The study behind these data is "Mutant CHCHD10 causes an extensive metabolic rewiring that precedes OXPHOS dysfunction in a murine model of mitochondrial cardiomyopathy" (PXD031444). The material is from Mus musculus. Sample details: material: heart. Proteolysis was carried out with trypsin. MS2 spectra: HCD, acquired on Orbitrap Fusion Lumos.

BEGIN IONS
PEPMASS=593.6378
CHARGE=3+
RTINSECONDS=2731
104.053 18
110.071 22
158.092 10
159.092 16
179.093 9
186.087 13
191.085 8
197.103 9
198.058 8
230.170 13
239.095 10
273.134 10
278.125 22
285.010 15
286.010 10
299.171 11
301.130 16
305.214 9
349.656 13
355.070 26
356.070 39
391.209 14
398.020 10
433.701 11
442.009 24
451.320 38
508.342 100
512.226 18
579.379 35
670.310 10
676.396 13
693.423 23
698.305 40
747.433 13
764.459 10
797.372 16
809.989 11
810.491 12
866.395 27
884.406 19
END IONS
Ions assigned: 104.053 is imm M, 110.071 is imm H, 158.092 is int. AN-28, 159.092 is imm W, 186.087 is int. AN, 273.134 is a2, 301.130 is b2, 305.214 is whole tag, 349.656 is b6^2, 433.701 is b8-18^2, 451.320 is y1, 508.342 is y2, 512.226 is b5, 579.379 is y3, 670.310 is a6, 676.396 is y4-17, 693.423 is y4, 698.305 is b6, 747.433 is y5-17, 764.459 is y5, 797.372 is b7, 866.395 is b8-18, 884.406 is b8
Peptide candidates: {"HYGPGWVSMANAGK(tmtpro)": 0.99}
Modifications: a TMTpro tag on K14
Molecular formula: C74[13C]7H120N20[15N]2O21S
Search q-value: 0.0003
Source protein: Peptidyl-prolyl cis-trans isomerase B (Ppib, P24369)
Species: Mus musculus
Observed mass: 1777.892 Da
Order not shown by the fragments: H1-Y2, G3-G5